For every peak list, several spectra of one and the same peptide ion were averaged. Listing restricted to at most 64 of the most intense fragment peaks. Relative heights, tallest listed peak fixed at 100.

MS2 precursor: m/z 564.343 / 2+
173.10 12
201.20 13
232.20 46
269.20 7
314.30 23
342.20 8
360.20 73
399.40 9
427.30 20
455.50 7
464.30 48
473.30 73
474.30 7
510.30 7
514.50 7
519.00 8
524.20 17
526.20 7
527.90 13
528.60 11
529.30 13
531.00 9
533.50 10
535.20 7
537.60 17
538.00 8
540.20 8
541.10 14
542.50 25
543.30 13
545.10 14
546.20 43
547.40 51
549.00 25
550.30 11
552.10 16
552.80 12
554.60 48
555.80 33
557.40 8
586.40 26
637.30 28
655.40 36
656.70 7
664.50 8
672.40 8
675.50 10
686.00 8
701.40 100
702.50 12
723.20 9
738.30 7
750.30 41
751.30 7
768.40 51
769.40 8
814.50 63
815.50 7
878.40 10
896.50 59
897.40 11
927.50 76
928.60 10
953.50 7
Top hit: SILLDLIQGR - 99%
PTMs: none
Formula: C50H90N14O15
Matched intensity: 58%
Cleavages seen: 8 of 9
Protein: Vacuolar protein sorting-associated protein 45 (vps45, Q09805)
Location: 471-480
Protein's organism: Schizosaccharomyces pombe
Order taken from the database: S1-I2
Fragment matches:
173.10 a2
201.20 b2
232.20 y2
314.30 b3
360.20 y3
427.30 b4
464.30 y8(2+)
473.30 y4
474.30 y4+i
586.40 y5
637.30 b6-H2O
655.40 b6
701.40 y6
702.50 y6+i
768.40 b7
769.40 b7+i
814.50 y7
815.50 y7+i
896.50 b8
897.40 b8+i
927.50 y8
928.60 y8+i
953.50 b9

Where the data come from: Biological source: Schizosaccharomyces pombe. The technique used to fragment the peptides was CID. Fragment tolerance: 0.5 m/z.